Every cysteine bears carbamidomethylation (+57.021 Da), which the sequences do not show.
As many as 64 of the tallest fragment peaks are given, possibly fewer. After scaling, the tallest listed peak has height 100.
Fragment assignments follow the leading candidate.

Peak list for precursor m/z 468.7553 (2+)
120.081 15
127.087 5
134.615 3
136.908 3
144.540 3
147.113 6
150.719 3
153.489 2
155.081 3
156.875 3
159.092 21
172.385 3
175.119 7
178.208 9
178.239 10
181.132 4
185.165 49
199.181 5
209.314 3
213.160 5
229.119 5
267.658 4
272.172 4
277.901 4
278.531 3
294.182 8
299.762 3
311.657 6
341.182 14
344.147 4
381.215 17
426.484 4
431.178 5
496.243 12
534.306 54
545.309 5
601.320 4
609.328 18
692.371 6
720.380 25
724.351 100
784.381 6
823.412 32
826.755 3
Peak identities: y1 +K (147.11); y2 +F (294.18); y3 +S (381.22); y4 +D (496.24); y5 +L (609.33); y6 +D (724.35); y7 +V (823.41); b2 +LV (213.16); a2 (185.17); int(DL) (229.12); int(DLD) (344.15); int(DLDS) (431.18); immonium F (120.08)
Plausible peptides: {"LVDLDSFK": "near certain"}
Monoisotopic mass: 935.4964 Da; Termini: one end was not made by the enzyme

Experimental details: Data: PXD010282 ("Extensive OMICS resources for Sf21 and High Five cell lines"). Species in the dataset: Spodoptera frugiperda and Trichoplusia ni. Sample details: strain: High Five; material: cells; extract: tryptic peptides, high pH reversed-phase prefractionated; method: MaxQuant Andromeda peak list, HCD FTMS. Digestion enzyme: trypsin. These are deconvoluted peaks, so an ion of higher charge, the precursor included, can appear at its 1+ m/z.